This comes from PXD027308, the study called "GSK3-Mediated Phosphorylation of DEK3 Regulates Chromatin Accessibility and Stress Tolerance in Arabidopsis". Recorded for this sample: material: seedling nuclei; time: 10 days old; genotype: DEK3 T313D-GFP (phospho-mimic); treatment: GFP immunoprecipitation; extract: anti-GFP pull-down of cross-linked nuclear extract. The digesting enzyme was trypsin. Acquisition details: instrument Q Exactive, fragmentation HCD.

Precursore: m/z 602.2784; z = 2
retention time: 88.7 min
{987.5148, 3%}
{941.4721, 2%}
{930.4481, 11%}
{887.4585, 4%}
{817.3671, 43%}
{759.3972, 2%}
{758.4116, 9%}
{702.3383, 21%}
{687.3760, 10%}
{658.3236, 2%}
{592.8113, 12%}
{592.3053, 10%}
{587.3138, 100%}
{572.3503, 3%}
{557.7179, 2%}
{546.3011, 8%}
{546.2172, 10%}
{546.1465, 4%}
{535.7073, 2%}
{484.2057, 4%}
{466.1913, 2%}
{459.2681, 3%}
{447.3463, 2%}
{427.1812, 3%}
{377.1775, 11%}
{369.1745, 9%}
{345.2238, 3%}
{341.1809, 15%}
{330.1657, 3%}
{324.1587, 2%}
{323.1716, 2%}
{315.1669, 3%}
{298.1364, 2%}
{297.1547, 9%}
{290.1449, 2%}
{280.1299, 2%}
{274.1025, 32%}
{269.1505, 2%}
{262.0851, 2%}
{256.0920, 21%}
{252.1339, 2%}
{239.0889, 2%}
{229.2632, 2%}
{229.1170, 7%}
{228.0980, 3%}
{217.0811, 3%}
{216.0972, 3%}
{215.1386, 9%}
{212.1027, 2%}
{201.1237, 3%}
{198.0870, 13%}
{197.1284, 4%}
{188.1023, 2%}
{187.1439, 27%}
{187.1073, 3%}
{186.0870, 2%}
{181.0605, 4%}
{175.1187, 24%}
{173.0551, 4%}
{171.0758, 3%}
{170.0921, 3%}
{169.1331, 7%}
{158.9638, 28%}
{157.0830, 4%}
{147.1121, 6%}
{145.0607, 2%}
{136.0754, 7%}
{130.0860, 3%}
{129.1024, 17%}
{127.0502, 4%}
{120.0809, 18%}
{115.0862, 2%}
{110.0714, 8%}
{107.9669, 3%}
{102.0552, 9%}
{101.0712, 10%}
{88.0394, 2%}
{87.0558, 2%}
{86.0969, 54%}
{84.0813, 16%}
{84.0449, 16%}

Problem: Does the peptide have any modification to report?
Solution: The answer is no.

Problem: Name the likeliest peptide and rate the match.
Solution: GDTLDDPLSDR (99%)

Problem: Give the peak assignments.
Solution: 175.1187 y1, 290.1449 y2, 377.1775 y3, 587.3138 y5, 702.3383 y6, 817.3671 y7, 930.4481 y8, 173.0551 b2, 274.1025 b3, 256.0920 b3-H2O, 369.1745 b4-H2O, 484.2057 b5-H2O, 145.0607 a2, 187.1439 internal TL-CO, 197.1284 internal TL-H2O, 201.1237 internal LS, 215.1386 internal TL, 217.0811 internal DT, 229.1170 internal LD, 330.1657 internal DTL, 86.0969 imm(L/I), 88.0394 imm(D)